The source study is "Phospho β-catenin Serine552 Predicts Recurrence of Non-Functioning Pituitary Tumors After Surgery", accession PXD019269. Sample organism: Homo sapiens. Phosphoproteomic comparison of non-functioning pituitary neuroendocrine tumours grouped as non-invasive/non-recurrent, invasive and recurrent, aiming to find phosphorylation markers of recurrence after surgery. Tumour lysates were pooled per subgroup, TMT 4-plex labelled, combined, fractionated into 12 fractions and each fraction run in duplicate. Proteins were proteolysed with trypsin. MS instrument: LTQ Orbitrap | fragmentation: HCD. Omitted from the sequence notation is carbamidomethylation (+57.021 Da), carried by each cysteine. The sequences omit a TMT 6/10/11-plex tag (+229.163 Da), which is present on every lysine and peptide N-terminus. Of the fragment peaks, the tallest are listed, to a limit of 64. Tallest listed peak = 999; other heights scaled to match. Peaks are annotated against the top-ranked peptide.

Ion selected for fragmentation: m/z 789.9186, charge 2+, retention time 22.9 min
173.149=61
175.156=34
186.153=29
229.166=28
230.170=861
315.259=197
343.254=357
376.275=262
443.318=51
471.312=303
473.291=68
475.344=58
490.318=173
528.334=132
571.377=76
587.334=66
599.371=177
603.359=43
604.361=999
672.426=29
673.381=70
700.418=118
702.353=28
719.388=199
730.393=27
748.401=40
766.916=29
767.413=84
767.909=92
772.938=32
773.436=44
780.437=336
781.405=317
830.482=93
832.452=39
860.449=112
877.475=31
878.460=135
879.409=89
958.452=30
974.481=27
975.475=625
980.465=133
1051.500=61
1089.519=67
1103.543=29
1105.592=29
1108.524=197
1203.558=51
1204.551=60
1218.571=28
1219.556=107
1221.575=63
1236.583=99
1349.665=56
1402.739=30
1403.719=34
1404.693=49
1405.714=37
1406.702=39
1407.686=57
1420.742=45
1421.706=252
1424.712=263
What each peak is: 376.275 is y1 +K; 490.318 is y2 +N; 604.361 is y3 +N; 719.388 is y4 +N(+0.98); 980.465 is y6 +TC; 1051.500 is y7 +A; 1108.524 is y8 +G; 1236.583 is y9 +Q; 343.254 is b1 +L; 471.312 is b2 +Q; 528.334 is b3 +G; 599.371 is b4 +A; 700.418 is b5 +T; 860.449 is b6 +C; 975.475 is b7 +N(+0.98); 1089.519 is b8 +N; 1203.558 is b9 +N; 473.291 is y2-NH3; 587.334 is y3-NH3; 1218.571 is y9-H2O; 1219.556 is y9-NH3; 958.452 is b7-NH3; 315.259 is a1; 443.318 is a2; 571.377 is a4; 672.426 is a5; 832.452 is a6; 781.405 is prec-NH3^2+; 230.170 is cleaved tag; 1204.551 is b9 iso1
Shortlist:
#1 LQGATCN(+0.98)NNK - 99%
Chemical formula: C59[13C]8H113N17[15N]2O22S
Calculated mass: 1577.8237 Da
Intensity explained: 71%
Cleavages seen: 9 of 9
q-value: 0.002
Source protein: Cytoplasmic dynein 1 heavy chain 1 (DYNC1H1, Q14204)
Organism: Homo sapiens